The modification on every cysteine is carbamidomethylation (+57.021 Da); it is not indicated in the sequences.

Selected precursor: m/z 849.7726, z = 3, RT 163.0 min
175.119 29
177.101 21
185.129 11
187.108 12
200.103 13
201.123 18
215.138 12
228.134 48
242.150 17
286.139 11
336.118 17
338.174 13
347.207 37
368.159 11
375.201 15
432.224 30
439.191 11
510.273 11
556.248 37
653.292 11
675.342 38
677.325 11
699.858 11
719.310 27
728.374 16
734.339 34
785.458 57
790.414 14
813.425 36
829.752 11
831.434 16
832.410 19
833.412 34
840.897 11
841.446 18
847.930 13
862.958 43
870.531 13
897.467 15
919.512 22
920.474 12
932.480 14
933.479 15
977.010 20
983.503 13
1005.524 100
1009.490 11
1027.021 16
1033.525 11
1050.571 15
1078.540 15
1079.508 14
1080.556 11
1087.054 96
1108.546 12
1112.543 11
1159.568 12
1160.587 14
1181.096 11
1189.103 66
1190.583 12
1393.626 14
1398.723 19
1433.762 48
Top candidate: AVGFYGDLVNINAYHQPGVEAGKK
How sure: 99%
Molecular formula: C116H175N31O34
Theoretical neutral mass: 2546.2918 Da
Precursor error: +1.6 ppm
Residues whose order the peaks leave open: A1-V2, N10-I11, N12-Y14, H15-Q16, P17-A21, G22-K24
Ions assigned: y(8) = 785.458 | y(10) = 1050.571 | y(13) = 1398.723 | y(13)²⁺ = 699.858 | y(15)²⁺ = 813.425 | y(16)²⁺ = 862.958 | y(17)²⁺ = 919.512 | y(18)²⁺ = 977.010 | y(19)²⁺ = 1005.524 | y(20)²⁺ = 1087.054 | y(21)²⁺ = 1160.587 | y(22)²⁺ = 1189.103 | b(3) = 228.134 | b(4) = 375.201 | b(21)²⁺ = 1108.546 | y(20)-NH3²⁺ = 1078.540 | a(4) = 347.207 | GDL internal = 286.139 | YGD internal = 336.118 | GFY internal = 368.159

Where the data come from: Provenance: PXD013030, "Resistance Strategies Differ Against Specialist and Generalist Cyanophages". Sample details: organism: Synechococcus; treatment: cyanophage infection. The protease used was trypsin. The fragmentation method was HCD, and the measurements were made on Q Exactive.